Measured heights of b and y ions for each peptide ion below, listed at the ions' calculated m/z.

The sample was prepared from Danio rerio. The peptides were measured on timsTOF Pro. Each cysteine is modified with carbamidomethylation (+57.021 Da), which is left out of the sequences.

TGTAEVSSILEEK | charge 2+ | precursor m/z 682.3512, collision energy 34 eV
260.1241:25 "b3"
276.1554:121 "y2"
331.1612:175 "b4"
405.1980:451 "y3"
460.2038:341 "b5"
518.2820:327 "y4"
559.2722:51 "b6"
631.3661:152 "y5"
646.3043:102 "b7"
718.3981:54 "y6"
733.3363:31 "b8"
805.4302:999 "y7"
846.4203:152 "b9"
904.4986:282 "y8"
1033.5411:260 "y9"
1104.5782:229 "y10"
1205.6260:51 "y11"
1262.6475:25 "y12"

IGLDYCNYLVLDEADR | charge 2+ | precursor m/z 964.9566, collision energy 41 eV
284.1969:106 "b3"
399.2238:423 "b4"
490.2256:376 "y4"
562.2872:423 "b5"
605.2526:494 "y5"
718.3366:999 "y6"
722.3178:388 "b6"
817.4050:905 "y7"
836.3607:317 "b7"
930.4891:341 "y8"
999.4241:118 "b8"
1112.5081:259 "b9"
1211.5765:235 "b10"

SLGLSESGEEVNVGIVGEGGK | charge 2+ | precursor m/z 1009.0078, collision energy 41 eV
258.1448:699 "b3"
261.1557:111 "y3"
371.2289:644 "b4"
390.1983:699 "y4"
447.2198:444 "y5"
458.2609:311 "b5"
546.2882:843 "y6"
587.3035:555 "b6"
659.3723:111 "y7"
674.3356:366 "b7"
716.3937:999 "y8"
731.3570:111 "b8"
815.4622:433 "y9"
860.3996:111 "b9"
929.5051:888 "y10"
989.4422:255 "b10"
1028.5735:222 "y11"
1088.5106:677 "b11"
1157.6161:433 "y12"
1202.5536:544 "b12"
1286.6587:122 "y13"
1301.6219:244 "b13"
1343.6802:444 "y14"
1430.7122:422 "y15"
1559.7548:100 "y16"
1570.7959:222 "b16"

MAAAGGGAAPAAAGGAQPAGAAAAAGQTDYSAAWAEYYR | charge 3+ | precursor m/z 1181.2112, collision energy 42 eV
501.2456:999 "y3"
587.2606:500 "b8"
630.2882:175 "y4"
658.2977:567 "b9"
701.3253:648 "y5"
887.4046:297 "y6"
897.4247:135 "b12"
958.4418:149 "y7"
968.4619:324 "b13"
982.9423:472 "y18²⁺"
1025.4833:270 "b14"
1029.4789:122 "y8"
1116.5109:338 "y9"
1131.0165:135 "y22²⁺"
1281.6005:257 "b17"
1442.6678:135 "y30²⁺"
1648.7860:283 "b22"

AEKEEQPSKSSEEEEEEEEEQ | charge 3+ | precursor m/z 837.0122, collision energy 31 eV
276.1190:761 "y2"
405.1616:301 "y3"
458.2245:270 "b4"
514.2563:967 "b9²⁺"
534.2042:365 "y4"
663.2468:523 "y5"
665.8097:254 "b12²⁺"
715.3257:380 "b6"
730.3310:666 "b13²⁺"
792.2894:285 "y6"
794.8523:777 "b14²⁺"
859.3736:619 "b15²⁺"
897.8554:555 "y15²⁺"
923.8949:174 "b16²⁺"
988.4162:444 "b17²⁺"
1052.9375:999 "b18²⁺"
1117.4587:983 "b19²⁺"
1181.9801:714 "b20²⁺"

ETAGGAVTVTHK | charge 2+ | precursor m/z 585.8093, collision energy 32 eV
231.0975:818 "b2"
284.1717:363 "y2"
385.2194:711 "y3"
484.2878:318 "y4"
585.3355:409 "y5"
684.4039:908 "y6"
687.3308:303 "b8"
755.4410:136 "y7"
812.4625:999 "y8"
869.4839:605 "y9"
940.5211:379 "y10"
1024.5059:136 "b11"

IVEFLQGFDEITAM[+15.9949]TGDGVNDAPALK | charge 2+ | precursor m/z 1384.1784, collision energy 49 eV
428.2867:895 "y4"
499.3239:492 "y5"
614.3508:671 "y6"
728.3937:149 "y7"
730.4134:343 "b6"
787.4349:492 "b7"
884.4836:999 "y9"
934.5033:194 "b8"
1049.5303:298 "b9"
1375.6522:581 "y14"

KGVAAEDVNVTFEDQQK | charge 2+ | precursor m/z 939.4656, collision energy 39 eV
275.1714:134 "y2"
285.1921:500 "b3"
356.2292:597 "b4"
403.2299:840 "y3"
427.2664:999 "b5"
518.2569:646 "y4"
556.3090:536 "b6"
647.2995:500 "y5"
671.3359:292 "b7"
770.4043:597 "b8"
794.3679:317 "y6"
884.4472:110 "b9"
895.4156:122 "y7"
983.5156:195 "b10"
1084.5634:134 "b11"
1207.5953:414 "y10"
1475.7013:110 "b14"

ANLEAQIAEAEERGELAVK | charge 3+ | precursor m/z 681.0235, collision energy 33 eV
186.0873:556 "b2"
246.1812:351 "y2"
299.1714:635 "b3"
317.2183:278 "y3"
428.2140:205 "b4"
430.3024:139 "y4"
451.2587:132 "y8²⁺"
499.2511:351 "b5"
551.2986:351 "y10²⁺"
559.3450:172 "y5"
615.8199:192 "y11²⁺"
616.3665:60 "y6"
627.3097:199 "b6"
651.3384:754 "y12²⁺"
707.8804:999 "y13²⁺"
740.3937:172 "b7"
771.9097:562 "y14²⁺"
772.4676:60 "y7"
807.4283:284 "y15²⁺"
811.4308:60 "b8"
862.9261:331 "b16²⁺"
871.9496:238 "y16²⁺"
901.5101:245 "y8"
928.4916:324 "y17²⁺"
985.5131:60 "y18²⁺"
1030.5527:390 "y9"
1101.5898:165 "y10"
1230.6324:79 "y11"
1301.6696:60 "y12"

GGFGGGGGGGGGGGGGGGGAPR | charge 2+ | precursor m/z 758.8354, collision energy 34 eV
272.1717:687 "y2"
319.1401:437 "b4"
343.2088:671 "y3"
376.1616:156 "b5"
400.2303:343 "y4"
433.1830:624 "b6"
457.2518:749 "y5"
490.2045:890 "b7"
514.2732:531 "y6"
547.2260:921 "b8"
571.2947:343 "y7"
604.2474:359 "b9"
628.3162:406 "y8"
661.2689:140 "b10"
685.3376:375 "y9"
718.2903:328 "b11"
742.3591:140 "y10"
775.3118:312 "b12"
799.3806:999 "y11"
856.4020:343 "y12"
913.4235:359 "y13"
970.4449:375 "y14"
1003.3976:562 "b16"
1027.4664:624 "y15"
1084.4879:749 "y16"